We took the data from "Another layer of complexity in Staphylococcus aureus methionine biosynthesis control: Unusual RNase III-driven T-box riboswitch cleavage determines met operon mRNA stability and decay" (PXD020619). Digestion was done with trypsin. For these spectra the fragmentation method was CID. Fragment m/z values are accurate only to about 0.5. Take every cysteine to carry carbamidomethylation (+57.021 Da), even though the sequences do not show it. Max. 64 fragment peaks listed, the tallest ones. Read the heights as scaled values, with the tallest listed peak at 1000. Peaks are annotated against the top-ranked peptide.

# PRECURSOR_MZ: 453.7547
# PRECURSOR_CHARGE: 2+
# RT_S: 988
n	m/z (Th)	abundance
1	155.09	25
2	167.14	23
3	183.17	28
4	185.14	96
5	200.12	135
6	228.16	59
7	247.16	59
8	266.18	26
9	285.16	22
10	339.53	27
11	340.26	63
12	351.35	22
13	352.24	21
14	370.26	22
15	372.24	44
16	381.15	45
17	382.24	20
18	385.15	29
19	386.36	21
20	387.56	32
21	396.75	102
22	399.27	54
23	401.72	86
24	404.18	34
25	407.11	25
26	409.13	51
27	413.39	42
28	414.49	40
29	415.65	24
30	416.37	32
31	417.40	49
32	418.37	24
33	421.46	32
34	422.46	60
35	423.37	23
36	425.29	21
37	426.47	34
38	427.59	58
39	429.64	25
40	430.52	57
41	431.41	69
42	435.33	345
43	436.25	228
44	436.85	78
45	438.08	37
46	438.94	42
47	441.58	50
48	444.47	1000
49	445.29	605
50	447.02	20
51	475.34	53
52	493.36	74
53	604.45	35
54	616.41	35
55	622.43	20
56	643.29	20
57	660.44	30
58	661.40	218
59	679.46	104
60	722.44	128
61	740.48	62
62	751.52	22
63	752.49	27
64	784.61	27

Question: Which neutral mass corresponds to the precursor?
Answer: 905.495 Da, from (m/z − 1.00728) × 2.

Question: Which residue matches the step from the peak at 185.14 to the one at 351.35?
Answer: The match is arginine (R) with a heavy SILAC label: gap 166.21, residue mass 166.11.

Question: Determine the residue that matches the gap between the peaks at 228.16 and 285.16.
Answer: Delta = 57.00; match: glycine (G) (residue mass 57.02).

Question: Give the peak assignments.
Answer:
prec-18(2+) 444.47
y6-18 661.40
a2 200.12
b7 722.44
y6 679.46
y7(2+) 396.75
y1 185.14
y4 493.36
y3 422.46
b2 228.16
y5-18 604.45
y1-18 167.14
y3 iso1 423.37
b3 285.16
y2 351.35
y5 622.43

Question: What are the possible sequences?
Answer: NLGEAAR[+10.0083]R[+10.0083]
Certainty: 99%
Also possible: nothing close